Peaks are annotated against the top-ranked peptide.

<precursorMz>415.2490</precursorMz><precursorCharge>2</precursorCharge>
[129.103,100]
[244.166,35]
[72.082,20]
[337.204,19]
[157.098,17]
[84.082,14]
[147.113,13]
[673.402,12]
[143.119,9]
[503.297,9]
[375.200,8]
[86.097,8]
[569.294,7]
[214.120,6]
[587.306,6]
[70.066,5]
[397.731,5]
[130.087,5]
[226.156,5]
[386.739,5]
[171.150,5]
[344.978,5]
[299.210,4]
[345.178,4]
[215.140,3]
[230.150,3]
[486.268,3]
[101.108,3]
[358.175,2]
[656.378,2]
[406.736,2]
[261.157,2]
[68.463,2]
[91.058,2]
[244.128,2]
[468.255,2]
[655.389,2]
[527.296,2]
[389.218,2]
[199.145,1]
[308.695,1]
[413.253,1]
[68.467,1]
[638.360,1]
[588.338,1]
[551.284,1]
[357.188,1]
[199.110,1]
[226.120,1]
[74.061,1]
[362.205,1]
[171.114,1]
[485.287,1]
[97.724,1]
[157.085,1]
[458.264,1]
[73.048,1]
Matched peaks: 72.08 immonium V, 84.08 immonium K-NH3, 86.10 immonium L/I, 101.11 immonium K, 129.10 a2, 130.09 y1-NH3, 143.12 internal-GI-CO, 147.11 y1, 157.10 b2, 171.11 internal-GI, 214.12 b3, 244.13 y2-NH3, 261.16 y2, 299.21 internal-GIK, 308.70 y5++, 337.20 y6++, 357.19 y3-H2O, 358.18 y3-NH3, 375.20 y3, 386.74 y7++, 406.74 parent-NH3++, 413.25 internal-GIKN, 485.29 y4-H2O, 486.27 y4-NH3, 503.30 y4, 656.38 y6-NH3, 673.40 y6
Interpretation: GVGIKNNK (confidence 99%)
PTMs: none
Molecular formula: C35H64N12O11
Mass error: +2.0 ppm
Bonds covered: 7 of 7
Taxon: Staphylococcus aureus
Neutral mass: 828.483 Da

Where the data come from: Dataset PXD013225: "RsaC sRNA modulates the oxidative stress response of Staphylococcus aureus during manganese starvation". The sample comes from Staphylococcus aureus. Conditions of this sample: material: cytoplasmic proteins; method: label-free nanoLC-MS/MS. The peptides come from proteins digested with trypsin.